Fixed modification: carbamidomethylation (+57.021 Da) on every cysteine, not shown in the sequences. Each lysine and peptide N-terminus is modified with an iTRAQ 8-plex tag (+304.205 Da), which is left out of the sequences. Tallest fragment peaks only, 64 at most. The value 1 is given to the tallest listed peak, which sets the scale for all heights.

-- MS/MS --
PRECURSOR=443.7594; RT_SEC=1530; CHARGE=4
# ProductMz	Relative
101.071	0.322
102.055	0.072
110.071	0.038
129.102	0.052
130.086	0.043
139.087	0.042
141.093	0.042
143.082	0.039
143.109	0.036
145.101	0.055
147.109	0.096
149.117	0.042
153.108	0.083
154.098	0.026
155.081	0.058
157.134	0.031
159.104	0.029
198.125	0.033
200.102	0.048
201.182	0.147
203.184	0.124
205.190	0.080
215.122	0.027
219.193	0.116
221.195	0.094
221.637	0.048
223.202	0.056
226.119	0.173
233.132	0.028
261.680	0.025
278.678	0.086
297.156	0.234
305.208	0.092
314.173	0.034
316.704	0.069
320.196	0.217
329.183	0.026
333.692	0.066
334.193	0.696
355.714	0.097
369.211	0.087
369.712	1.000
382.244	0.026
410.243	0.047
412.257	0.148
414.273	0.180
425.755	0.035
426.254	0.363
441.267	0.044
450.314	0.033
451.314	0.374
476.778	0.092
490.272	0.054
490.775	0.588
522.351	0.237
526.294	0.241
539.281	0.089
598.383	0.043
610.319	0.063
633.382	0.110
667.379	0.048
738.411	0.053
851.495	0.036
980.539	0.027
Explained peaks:
- y1 +K, 451.31
- y2 +A, 522.35
- y2++, 261.68
- b1++ +H, 221.64
- b3 +PQ, 667.38
- b3++, 334.19
- b4 +A, 738.41
- b4++, 369.71
- b5 +L, 851.50
- b5++, 426.25
- b6 +E, 980.54
- b6++, 490.78
- b7++ +A, 526.29
- y3-NH3, 633.38
- a1, 414.27
- int(AA), 143.08
- int(PQ-CO), 198.13
- int(QA), 200.10
- int(PQ), 226.12
- int(PQA), 297.16
- int(PQALE), 539.28
- int(PQALEA), 610.32
- immonium Q, 101.07
- immonium E, 102.06
- immonium H, 110.07
- intact tag, 305.21
Candidate: HPQALEAAQAK [0.99]
PTMs: only the fixed ones; Molecular formula: C64[13C]14H130N22[15N]2O22; Calculated mass: 1771.0202 Da; Neutral mass: 1771.008 Da; Order not fixed by the main ion series: P2-Q3, A8-Q9

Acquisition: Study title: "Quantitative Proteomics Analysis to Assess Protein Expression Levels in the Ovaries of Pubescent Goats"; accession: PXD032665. Biological source: Capra hircus. Recorded for this sample: strain: Anhui white goat; material: ovary; itraq mix: prepubertal and pubertal ovaries. Protease for the digest: trypsin. These spectra were measured on Q Exactive HF.